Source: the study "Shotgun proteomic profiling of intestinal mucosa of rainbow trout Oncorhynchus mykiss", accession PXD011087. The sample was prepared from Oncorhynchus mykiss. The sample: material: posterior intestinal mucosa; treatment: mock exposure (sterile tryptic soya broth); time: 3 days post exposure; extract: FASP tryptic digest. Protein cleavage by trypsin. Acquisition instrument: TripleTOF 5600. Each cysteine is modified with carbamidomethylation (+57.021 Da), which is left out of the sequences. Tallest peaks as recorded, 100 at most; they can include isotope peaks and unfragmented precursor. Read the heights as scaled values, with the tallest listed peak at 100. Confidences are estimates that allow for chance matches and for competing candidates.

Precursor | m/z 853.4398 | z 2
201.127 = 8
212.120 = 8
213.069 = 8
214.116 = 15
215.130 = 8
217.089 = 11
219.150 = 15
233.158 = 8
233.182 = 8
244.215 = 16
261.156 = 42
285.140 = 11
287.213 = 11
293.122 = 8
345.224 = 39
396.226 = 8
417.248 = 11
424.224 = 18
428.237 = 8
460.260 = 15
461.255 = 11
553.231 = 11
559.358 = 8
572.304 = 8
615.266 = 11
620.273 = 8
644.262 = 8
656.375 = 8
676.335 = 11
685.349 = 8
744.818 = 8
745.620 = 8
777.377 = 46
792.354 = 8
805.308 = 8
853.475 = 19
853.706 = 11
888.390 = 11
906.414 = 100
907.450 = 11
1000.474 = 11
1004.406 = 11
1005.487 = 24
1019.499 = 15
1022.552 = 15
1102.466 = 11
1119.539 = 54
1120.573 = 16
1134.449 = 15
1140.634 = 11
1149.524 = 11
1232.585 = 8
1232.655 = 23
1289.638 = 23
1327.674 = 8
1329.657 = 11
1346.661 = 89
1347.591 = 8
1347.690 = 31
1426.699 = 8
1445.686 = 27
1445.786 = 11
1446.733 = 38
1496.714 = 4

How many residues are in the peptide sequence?
Its length is 16 residues.

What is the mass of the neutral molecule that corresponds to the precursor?
1704.865 Da, obtained as 2 × (m/z − 1.00728).

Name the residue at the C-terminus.
Arginine, R.

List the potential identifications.
LFVGGLNVETTDDGLR, 0.99

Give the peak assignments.
261.156 = b2, 345.224 = y3, 417.248 = b4, 460.260 = y4, 676.335 = y6, 777.377 = y7, 888.390 = y8-H2O, 906.414 = y8, 1005.487 = y9, 1119.539 = y10, 1289.638 = y12, 1329.657 = y13-NH3, 1346.661 = y13